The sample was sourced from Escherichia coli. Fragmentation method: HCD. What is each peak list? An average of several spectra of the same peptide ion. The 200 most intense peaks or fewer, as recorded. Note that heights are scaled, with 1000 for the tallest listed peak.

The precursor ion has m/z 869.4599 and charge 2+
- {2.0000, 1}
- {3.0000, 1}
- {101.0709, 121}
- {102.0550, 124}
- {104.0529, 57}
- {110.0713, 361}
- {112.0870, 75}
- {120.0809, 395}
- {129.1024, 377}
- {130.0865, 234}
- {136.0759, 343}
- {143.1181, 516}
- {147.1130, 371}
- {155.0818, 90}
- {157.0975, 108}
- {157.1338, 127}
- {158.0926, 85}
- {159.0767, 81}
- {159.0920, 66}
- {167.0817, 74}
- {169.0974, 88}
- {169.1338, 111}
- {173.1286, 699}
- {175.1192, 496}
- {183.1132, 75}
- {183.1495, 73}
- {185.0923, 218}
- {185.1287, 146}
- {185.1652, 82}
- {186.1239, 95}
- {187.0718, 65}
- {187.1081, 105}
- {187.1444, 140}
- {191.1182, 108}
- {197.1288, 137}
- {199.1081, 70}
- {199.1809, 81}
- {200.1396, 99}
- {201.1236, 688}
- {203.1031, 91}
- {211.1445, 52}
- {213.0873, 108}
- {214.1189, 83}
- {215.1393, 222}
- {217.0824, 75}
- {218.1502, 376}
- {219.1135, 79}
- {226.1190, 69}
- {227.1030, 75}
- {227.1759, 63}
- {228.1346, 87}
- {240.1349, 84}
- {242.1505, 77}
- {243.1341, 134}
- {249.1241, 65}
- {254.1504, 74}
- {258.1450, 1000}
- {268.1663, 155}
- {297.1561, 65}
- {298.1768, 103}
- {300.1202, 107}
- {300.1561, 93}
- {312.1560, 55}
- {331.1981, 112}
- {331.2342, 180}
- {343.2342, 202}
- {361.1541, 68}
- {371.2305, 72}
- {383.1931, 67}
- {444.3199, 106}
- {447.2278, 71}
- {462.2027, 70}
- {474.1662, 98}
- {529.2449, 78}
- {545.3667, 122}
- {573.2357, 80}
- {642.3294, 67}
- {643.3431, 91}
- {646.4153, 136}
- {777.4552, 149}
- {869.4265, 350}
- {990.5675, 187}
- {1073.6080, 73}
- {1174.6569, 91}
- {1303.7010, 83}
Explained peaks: y1 at 147.1130 | y2 at 218.1502 | y3 at 331.2342 | y4 at 444.3199 | y5 at 545.3667 | y6 at 646.4153 | y7 at 777.4552 | y10 at 990.5675 | b2 at 201.1236 | b3 at 258.1450 | b4 at 371.2305 | y1-H2O at 129.1024 | y1-NH3 at 130.0865 | y2-H2O at 200.1396 | y11-CH4SO at 1073.6080 | y12-CH4SO at 1174.6569 | y13-CH4SO at 1303.7010 | b2-H2O at 183.1132 | b3-H2O at 240.1349 | a2 at 173.1286 | a4 at 343.2342 | int GGV at 214.1189 | int GIE at 300.1561 | int M(+15.99)GGV at 361.1541 | int MTTL at 447.2278 | Imm-E at 102.0550 | Imm-M at 104.0529
Interpretation: SLGIETM(+15.99)GGVMTTLIAK 99%
Monoisotopic mass: 1736.9052 Da
Matched intensity: 45%
Backbone bonds with an ion: 11 of 16
Species: Escherichia coli
Order not fixed by the main ion series: S1-L2, E5-M7, G8-V10